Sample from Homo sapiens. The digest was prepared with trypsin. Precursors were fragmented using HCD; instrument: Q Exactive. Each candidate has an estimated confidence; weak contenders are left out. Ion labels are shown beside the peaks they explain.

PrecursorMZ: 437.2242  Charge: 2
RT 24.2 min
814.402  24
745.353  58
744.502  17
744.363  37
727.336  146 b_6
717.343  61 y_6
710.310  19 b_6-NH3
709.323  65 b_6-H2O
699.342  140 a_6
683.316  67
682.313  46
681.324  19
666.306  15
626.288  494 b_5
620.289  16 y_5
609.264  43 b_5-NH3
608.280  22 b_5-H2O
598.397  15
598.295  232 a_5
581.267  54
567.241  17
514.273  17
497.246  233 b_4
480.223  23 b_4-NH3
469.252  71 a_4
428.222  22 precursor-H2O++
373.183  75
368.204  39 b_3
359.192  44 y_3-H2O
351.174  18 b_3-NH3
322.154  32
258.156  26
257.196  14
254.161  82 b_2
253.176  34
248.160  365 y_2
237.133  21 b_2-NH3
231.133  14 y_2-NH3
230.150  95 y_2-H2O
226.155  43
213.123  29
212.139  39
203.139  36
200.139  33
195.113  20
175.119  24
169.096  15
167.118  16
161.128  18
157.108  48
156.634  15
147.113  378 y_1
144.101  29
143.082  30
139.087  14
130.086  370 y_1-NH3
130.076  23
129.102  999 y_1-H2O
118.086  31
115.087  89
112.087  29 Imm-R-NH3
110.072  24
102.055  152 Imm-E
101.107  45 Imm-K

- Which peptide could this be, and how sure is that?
  RPNEETK 0.99

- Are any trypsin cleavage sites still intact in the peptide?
  None.